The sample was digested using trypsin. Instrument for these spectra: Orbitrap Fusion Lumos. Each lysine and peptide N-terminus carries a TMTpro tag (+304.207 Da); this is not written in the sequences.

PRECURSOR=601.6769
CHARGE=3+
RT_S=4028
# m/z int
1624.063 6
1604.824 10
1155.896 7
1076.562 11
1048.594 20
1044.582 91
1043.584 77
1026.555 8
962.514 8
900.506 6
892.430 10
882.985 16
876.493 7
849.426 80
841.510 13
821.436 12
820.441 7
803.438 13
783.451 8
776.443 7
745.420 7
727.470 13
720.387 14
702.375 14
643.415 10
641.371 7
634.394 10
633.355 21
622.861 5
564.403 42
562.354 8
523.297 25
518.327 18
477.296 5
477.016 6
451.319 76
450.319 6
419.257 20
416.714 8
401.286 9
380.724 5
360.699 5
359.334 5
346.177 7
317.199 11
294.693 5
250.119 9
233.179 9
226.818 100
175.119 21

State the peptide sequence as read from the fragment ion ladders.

In neutral form, the 3+ precursor at m/z 601.6769 has a mass of 1802.009 Da.

Stepping through the y ions from the C-terminus, beginning from water plus a proton (19.018):
y1 451.319: +432.301 = K(+304.21)
y2 564.403: +113.084 = L/I
y3 727.470: +163.067 = Y
y4 841.510: +114.040 = N
From: last y ion; to: whole peptide (MH+); difference: 961.51 = an unresolved gap

The b ions, taken from the N-terminus, build up from a proton (1.007):
b1 419.257: +418.250 = N with the terminal +304.21
b2 518.327: +99.070 = V
b3 633.355: +115.028 = D
b4 720.387: +87.032 = S
b5 849.426: +129.039 = tentatively E
b6 962.514: +113.088 = L/I
b7 1076.562: +114.048 = N
From the final b ion to the full peptide (MH+, water subtracted): 708.44 = an unresolved gap

Combined: NVDS<129.039>LNYLK. These steps give only the mass of each gap. Read L as L or I.

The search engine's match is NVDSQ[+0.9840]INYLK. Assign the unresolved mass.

Q[+0.9840] accounts for the 129.039 gap (calc. 129.043).
Total: 1802.007 Da calculated, 1802.009 Da from the precursor.

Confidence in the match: 0.99
Ion assignments:
* 849.43 = b5
* 451.32 = y1
* 564.40 = y2
* 633.36 = b3
* 419.26 = b1
* 518.33 = b2
* 720.39 = b4
* 702.38 = b4-H2O
* 727.47 = y3
* 841.51 = y4
* 821.44 = a5
* 1076.56 = b7
* 962.51 = b6